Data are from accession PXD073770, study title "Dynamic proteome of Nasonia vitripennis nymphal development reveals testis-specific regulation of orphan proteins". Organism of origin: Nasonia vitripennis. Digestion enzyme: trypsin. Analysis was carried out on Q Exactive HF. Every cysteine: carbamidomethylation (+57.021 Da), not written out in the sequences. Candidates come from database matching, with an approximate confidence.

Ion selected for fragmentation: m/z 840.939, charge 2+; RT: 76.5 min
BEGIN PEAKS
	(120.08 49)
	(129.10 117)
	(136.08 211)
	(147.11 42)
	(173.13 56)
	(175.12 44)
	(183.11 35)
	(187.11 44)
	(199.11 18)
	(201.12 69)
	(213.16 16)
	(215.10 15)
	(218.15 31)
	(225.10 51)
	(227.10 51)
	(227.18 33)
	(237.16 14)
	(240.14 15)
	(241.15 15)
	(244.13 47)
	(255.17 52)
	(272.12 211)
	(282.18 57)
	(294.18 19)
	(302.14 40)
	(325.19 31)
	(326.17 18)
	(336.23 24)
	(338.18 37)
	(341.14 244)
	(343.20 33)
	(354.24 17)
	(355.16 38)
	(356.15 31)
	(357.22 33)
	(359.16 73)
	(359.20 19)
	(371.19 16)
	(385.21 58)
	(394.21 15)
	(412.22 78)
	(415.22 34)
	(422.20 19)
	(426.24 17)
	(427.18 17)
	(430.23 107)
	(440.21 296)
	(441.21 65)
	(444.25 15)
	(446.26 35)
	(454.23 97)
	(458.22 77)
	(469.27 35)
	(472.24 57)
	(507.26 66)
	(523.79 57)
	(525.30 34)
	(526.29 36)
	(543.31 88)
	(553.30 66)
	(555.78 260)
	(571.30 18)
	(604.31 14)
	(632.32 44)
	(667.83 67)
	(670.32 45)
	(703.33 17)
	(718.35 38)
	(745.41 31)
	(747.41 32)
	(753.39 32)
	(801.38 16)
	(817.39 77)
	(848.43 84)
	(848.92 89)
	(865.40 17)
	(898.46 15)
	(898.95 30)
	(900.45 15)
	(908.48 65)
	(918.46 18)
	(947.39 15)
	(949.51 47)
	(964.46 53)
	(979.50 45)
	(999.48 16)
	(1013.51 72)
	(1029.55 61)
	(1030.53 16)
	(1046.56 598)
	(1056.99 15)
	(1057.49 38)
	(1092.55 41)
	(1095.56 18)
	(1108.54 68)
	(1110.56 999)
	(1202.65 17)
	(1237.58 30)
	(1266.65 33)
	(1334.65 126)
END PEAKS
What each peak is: 120.08 is imm(F); 129.10 is y1-H2O; 136.08 is imm(Y); 147.11 is y1; 173.13 is a2; 183.11 is b2-H2O; 201.12 is b2; 272.12 is internal VDG; 282.18 is b3-H2O; 294.18 is internal VPP; 302.14 is internal SVD; 359.16 is internal SVDG; 371.19 is internal VDGV; 415.22 is b4; 444.25 is a5; 454.23 is b5-H2O; 472.24 is b5; 507.26 is y4; 523.79 is y9-CH4SO(2+); 543.31 is a6; 553.30 is b6-H2O; 555.78 is y9(2+); 571.30 is b6; 604.31 is internal PPVFY; 670.32 is y5; 747.41 is b8-H2O; 753.39 is y6-CH4SO; 817.39 is y6; 949.51 is y8-CH4SO; 1013.51 is y8; 1046.56 is y9-CH4SO; 1110.56 is y9; 1202.65 is y11-CH4SO; 1266.65 is y11
Interpretation: ISVDGVPPVFYNM(+15.99)VK
Match confidence: secure, 99%
Calculated mass: 1679.8593 Da